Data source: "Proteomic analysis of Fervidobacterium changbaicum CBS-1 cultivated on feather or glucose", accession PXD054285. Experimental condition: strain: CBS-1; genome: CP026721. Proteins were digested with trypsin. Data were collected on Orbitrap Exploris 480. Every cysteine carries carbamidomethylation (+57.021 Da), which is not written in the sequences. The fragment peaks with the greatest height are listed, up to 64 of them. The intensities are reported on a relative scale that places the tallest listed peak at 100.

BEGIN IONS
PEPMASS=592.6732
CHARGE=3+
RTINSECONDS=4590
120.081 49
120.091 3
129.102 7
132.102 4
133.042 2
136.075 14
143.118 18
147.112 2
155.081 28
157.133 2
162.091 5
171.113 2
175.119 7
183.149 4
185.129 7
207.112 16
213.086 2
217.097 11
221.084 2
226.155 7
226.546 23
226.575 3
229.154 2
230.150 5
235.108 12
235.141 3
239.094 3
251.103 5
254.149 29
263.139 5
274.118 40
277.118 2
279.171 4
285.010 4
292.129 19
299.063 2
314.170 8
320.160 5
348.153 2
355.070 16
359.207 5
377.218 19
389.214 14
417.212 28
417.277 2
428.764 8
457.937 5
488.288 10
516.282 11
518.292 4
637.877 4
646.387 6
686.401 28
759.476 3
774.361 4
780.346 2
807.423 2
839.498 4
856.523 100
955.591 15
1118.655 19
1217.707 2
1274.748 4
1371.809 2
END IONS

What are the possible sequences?
FSGIPGVYVPIKETIR (0.99)

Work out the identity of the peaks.
120.081 → imm. F
136.075 → imm. Y
143.118 → internal GI-CO
155.081 → internal PG
171.113 → internal GI
175.119 → y1+
207.112 → a2+
217.097 → b2-H2O+
235.108 → b2+
254.149 → internal PGV
263.139 → internal VY
274.118 → b3-H2O+
292.129 → b3+
320.160 → internal GVY
417.212 → internal PGVY
428.764 → y7++
516.282 → internal PGVYV
518.292 → y4+
637.877 → y11++
646.387 → y5+
686.401 → y12++
759.476 → y6+
839.498 → y7-NH3+
856.523 → y7+
955.591 → y8+
1118.655 → y9+
1274.748 → y11+
1371.809 → y12+